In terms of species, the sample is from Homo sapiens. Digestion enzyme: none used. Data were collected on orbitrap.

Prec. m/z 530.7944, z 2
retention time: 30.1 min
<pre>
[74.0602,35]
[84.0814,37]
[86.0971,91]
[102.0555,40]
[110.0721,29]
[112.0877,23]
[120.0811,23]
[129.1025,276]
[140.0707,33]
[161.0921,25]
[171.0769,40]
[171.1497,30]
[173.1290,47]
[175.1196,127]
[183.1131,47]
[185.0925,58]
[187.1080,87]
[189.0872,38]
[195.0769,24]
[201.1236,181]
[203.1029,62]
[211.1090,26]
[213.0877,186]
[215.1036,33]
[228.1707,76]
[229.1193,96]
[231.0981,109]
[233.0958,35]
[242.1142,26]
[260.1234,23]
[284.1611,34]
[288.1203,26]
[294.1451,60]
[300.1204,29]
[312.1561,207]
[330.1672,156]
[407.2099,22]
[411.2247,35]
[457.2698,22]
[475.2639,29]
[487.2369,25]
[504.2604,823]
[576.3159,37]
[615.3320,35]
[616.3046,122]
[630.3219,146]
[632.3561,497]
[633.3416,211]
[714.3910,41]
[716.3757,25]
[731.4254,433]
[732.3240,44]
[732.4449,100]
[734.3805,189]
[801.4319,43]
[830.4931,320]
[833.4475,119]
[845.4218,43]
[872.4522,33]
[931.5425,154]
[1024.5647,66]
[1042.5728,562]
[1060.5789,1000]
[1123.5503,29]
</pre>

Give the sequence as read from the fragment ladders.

Precursor m/z 530.7944 at 2+ works out to 1059.574 Da neutral mass.

With water plus a proton (19.018) as the starting point, the y ladder from the C-terminus reads:
y1 175.1196: +156.1018 = R
y3 407.2099: +232.0903 = possibly M + T (order not shown)
y4 504.2604: +97.0505 = P
y5 632.3561: +128.0957 = K
y6 731.4254: +99.0693 = V
y7 830.4931: +99.0677 = V
y8 931.5425: +101.0494 = T
Going from the last y ion to the whole peptide (MH+): 129.04 = E

Series: b; read from: N-terminus; start: a proton (1.007):
b2 231.0981: +230.0908 = possibly E + T, or M + V (order not shown)
b3 330.1672: +99.0691 = V

Together the steps give ETVVKP[gap 232.0903]R, with each open stretch written as its mass.

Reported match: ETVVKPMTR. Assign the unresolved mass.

232.0903 Da is MT, whose residues add up to 232.088.
Calculated mass 1059.575 Da; observed 1059.574 Da.

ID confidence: secure, 99%
Peak annotations: 74.0602 [immonium T], 84.0814 [immonium K-NH3], 102.0555 [a1], 112.0877 [immonium R-NH3], 173.1290 [TV-CO internal], 175.1196 [y1], 183.1131 [TV-H2O internal], 201.1236 [TV internal], 203.1029 [a2], 213.0877 [b2-H2O], 228.1707 [VK internal], 231.0981 [b2], 233.0958 [MT internal], 312.1561 [b3-H2O], 330.1672 [b3], 407.2099 [y3], 411.2247 [b4-H2O], 457.2698 [y8-H2O^2+], 487.2369 [y4-NH3], 504.2604 [y4], 615.3320 [y5-NH3], 632.3561 [y5], 731.4254 [y6], 830.4931 [y7], 931.5425 [y8], 1060.5789 [p]